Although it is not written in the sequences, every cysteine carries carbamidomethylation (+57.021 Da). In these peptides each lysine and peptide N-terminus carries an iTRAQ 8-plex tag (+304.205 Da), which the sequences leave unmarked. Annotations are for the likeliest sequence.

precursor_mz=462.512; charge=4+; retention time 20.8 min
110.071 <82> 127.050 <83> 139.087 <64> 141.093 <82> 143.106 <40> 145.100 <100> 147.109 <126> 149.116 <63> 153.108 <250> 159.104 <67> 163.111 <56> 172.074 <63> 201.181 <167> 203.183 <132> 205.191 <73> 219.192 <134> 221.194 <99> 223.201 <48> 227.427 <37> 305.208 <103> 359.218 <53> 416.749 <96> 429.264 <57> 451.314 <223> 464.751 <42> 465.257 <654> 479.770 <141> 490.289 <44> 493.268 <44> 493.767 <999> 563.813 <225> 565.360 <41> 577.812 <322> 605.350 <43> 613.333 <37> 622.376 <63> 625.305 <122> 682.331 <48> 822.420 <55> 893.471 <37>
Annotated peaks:
m/z 451.31: y1
m/z 565.36: y2
m/z 622.38: y3
m/z 490.29: b3
m/z 359.22: b5²⁺
m/z 465.26: b7²⁺
m/z 493.77: b8²⁺
m/z 577.81: b10²⁺
m/z 613.33: b11²⁺
m/z 605.35: y3-NH3
Sequence: GGAARPN(deam)GPAAGNK (0.95)
Modified residues: deamidation on N7
Elemental formula: C64[13C]14H131N25[15N]2O24
Calculated monoisotopic mass: 1846.0271 Da
Matched intensity: 48%
Precursor neutral mass: 1846.019 Da

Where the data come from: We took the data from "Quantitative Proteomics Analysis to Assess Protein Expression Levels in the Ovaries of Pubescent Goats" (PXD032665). The material is from Capra hircus. Sample conditions: strain: Anhui white goat; material: ovary; itraq mix: prepubertal and pubertal ovaries. Digested with trypsin. What were the spectra measured on? Q Exactive HF.